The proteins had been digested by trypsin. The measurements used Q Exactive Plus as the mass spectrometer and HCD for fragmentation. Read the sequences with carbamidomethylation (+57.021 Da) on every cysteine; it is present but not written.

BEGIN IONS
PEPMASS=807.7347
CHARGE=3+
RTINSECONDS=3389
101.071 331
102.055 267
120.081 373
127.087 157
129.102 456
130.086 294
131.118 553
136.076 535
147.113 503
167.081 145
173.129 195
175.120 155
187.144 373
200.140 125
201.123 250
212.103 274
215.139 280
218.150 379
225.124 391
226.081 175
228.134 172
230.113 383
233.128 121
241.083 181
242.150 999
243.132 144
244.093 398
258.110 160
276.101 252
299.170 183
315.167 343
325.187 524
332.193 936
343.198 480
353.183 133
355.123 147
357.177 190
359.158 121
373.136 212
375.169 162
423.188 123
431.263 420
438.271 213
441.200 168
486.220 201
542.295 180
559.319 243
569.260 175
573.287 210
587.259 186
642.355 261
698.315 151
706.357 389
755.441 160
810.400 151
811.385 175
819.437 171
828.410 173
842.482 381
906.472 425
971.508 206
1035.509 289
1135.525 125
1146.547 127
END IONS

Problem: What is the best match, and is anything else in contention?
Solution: {"IQTIENELDTTQESLM[Oxidation]QVNAK": 0.99}

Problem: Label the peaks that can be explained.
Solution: b2 (242.150); y3 (332.193); b3-H2O (325.187); y1 (147.113); b3 (343.198); y1-H2O (129.102); y8 (906.472); y4 (431.263); internal EN (244.093); b2-NH3 (225.124); y6 (706.357); internal QT (230.113); y2 (218.150); internal TI-CO (187.144); y3-NH3 (315.167); imm(Q) (101.071); y1-NH3 (130.086); y9 (1035.509); internal TI (215.139); internal QT-H2O (212.103); imm(E) (102.055); y6-CH4SO (642.355); internal M[Oxidation]Q (276.101); y2-NH3 (201.123); y5 (559.319); b4-H2O (438.271); internal ENE (373.136); y10-H2O^2 (573.287); internal IENE (486.220); internal IEN (357.177); y5-NH3 (542.295); internal EN-H2O (226.081); b7-NH3 (811.385); b7 (828.410); internal QV (228.134); y7 (819.437); internal M[Oxidation]QV (375.169); internal QE (258.110); y7-CH4SO (755.441); b7-H2O (810.400); internal ENE-H2O (355.123); internal IE (243.132); y10-NH3 (1146.547); y2-H2O (200.140); internal TQE (359.158)

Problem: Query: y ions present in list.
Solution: y1, y2, y3, y4, y5, y6, y7, y8 and y9.

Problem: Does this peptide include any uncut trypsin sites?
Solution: Zero.

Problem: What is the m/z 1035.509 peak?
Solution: m/z 1035.509 is y9: the last 9 residues (ESLMQVNAK), charge 1+.

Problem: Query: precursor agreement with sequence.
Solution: theoretical_mz=807.7320; error=+3.4 ppm.